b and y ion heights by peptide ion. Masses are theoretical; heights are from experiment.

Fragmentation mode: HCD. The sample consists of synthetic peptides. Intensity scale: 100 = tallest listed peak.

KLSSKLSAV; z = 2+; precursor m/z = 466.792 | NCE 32
118.086	26	y1
189.123	30	y2
242.186	24	b2
272.676	1	b5^2
276.155	8	y3
329.218	14	b3
372.734	6	b7^2
389.239	5	y4
402.745	1	y8^2
408.253	18	b8^2
416.250	68	b4
517.334	15	y5
544.345	17	b5
604.366	17	y6
657.429	13	b6
691.398	100	y7
744.461	9	b7
804.483	46	y8
815.499	9	b8

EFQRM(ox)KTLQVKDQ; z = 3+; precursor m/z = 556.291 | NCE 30
147.076	100	y1
262.103	76	y2
277.118	14	b2
309.166	9	y5^2
365.708	12	y6^2
390.198	85	y3
416.232	7	y7^2
418.708	7	b6^2
469.232	52	b7^2
480.280	24	y8^2
489.267	93	y4
525.774	19	b8^2
561.278	15	b4
589.803	16	b9^2
617.325	82	y5
631.848	15	y10^2
639.337	28	b10^2
695.877	23	y11^2
703.385	22	b11^2
708.313	8	b5
730.409	62	y6
760.898	36	b12^2
769.411	8	y12^2
831.457	29	y7
836.408	24	b6
937.456	6	b7

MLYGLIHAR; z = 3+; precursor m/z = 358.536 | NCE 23
175.119	10	y1
192.111	3	y3^2
245.132	9	b2
246.156	8	y2
248.653	3	y4^2
305.195	8	y5^2
333.706	30	y6^2
383.215	27	y3
415.238	100	y7^2
471.780	33	y8^2
496.299	22	y4
609.383	9	y5
666.405	43	y6
829.468	6	y7

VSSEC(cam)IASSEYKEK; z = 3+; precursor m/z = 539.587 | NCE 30
147.113	25	y1
187.108	25	b2
276.155	4	y2
404.250	5	y3
435.714	5	y7^2
471.232	9	y8^2
527.774	5	y9^2
563.213	5	b5
567.314	11	y4
607.790	28	y10^2
672.311	13	y11^2
676.297	6	b6
715.827	54	y12^2
759.343	100	y13^2
783.388	17	y6
870.420	39	y7
941.457	42	y8
1054.542	12	y9
1214.572	9	y10

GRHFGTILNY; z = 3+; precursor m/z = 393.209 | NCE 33
182.081	55	y1
214.130	8	b2
249.632	4	b4^2
278.143	33	b5^2
296.124	4	y2
328.667	57	b6^2
351.189	21	b3
385.209	17	b7^2
498.257	7	b4
555.279	23	b5
656.326	100	b6
769.410	35	b7
882.494	5	b8

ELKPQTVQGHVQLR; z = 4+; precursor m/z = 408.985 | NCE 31
175.119	32	y1
243.134	1	b2
288.203	28	y2
312.851	1	y8^3
326.698	57	y5^2
355.209	42	y6^2
416.262	81	y3
419.238	42	y7^2
421.570	7	y11^3
464.269	11	y12^3
468.772	24	y8^2
515.330	100	y4
519.296	16	y9^2
583.325	2	y10^2
631.852	10	y11^2
652.389	34	y5
709.410	67	y6
837.469	26	y7
936.537	4	y8
1037.585	5	y9

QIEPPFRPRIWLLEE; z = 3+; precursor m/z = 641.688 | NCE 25
148.060	34	y1
242.150	10	b2
277.103	9	y2
371.193	3	b3
390.187	2	y3
606.348	1	y9^2
710.896	1	b11^2
728.409	10	y11^2
767.438	2	b12^2
776.935	100	y12^2
823.980	8	b13^2
841.457	65	y13^2
888.501	9	b14^2
897.999	9	y14^2
1055.588	2	y8